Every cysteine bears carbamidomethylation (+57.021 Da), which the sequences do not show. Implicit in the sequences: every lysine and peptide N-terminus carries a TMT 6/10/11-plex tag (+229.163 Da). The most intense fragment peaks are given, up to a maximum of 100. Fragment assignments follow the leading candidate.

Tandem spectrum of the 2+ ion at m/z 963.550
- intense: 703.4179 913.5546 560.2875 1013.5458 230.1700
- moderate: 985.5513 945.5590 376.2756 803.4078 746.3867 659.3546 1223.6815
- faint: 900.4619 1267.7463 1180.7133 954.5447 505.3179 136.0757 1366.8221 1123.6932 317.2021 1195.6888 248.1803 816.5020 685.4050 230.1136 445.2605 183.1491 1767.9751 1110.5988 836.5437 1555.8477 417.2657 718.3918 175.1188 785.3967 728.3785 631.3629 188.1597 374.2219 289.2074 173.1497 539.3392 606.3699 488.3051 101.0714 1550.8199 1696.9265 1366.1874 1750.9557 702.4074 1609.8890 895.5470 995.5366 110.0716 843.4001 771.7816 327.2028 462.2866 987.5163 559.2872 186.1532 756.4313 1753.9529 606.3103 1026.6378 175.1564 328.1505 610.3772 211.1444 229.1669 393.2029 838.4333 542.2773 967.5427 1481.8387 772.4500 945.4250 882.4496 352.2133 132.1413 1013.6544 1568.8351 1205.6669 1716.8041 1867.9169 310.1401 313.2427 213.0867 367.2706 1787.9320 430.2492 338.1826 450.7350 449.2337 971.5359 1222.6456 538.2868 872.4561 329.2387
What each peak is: 376.2756 -> y1, 505.3179 -> y2, 606.3699 -> y3, 703.4179 -> y4, 816.5020 -> y5, 913.5546 -> y6, 1026.6378 -> y7, 1123.6932 -> y8, 1180.7133 -> y9, 1267.7463 -> y10, 1366.8221 -> y11, 1481.8387 -> y12, 1609.8890 -> y14, 317.2021 -> b1, 374.2219 -> b2, 445.2605 -> b3, 560.2875 -> b4, 659.3546 -> b5, 746.3867 -> b6, 803.4078 -> b7, 900.4619 -> b8, 1013.5458 -> b9, 1110.5988 -> b10, 1223.6815 -> b11, 1550.8199 -> b14, 685.4050 -> y4-H2O, 895.5470 -> y6-H2O, 542.2773 -> b4-H2O, 728.3785 -> b6-H2O, 785.3967 -> b7-H2O, 882.4496 -> b8-H2O, 995.5366 -> b9-H2O, 1205.6669 -> b11-H2O, 289.2074 -> a1, 417.2657 -> a3, 631.3629 -> a5, 718.3918 -> a6, 985.5513 -> a9, 1195.6888 -> a11, 954.5447 -> p-H2O^2+, 183.1491 -> internal PI-CO, 211.1444 -> internal PI, 310.1401 -> internal PTE-H2O, 328.1505 -> internal PTE, 538.2868 -> internal PLPTE, 230.1700 -> whole tag
Rank 1: SGADVSGPIPLPTEK, almost certain
Modified residues: only the fixed ones
Elemental formula: C80[13C]8H146N18[15N]2O27
Matched intensity: 81%
Bond coverage: 14 of 14
Taxon: Staphylococcus aureus
Order not shown by the fragments: none

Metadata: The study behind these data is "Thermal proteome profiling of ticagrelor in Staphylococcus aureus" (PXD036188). The sample was obtained from Staphylococcus aureus. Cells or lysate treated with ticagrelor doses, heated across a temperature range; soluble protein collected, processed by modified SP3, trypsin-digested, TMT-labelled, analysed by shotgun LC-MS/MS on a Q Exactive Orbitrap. Sample details: tmt mix: ticagrelor doses and temperatures (2D thermal proteome profiling). The protease here was trypsin. Instrument for these spectra: Q Exactive.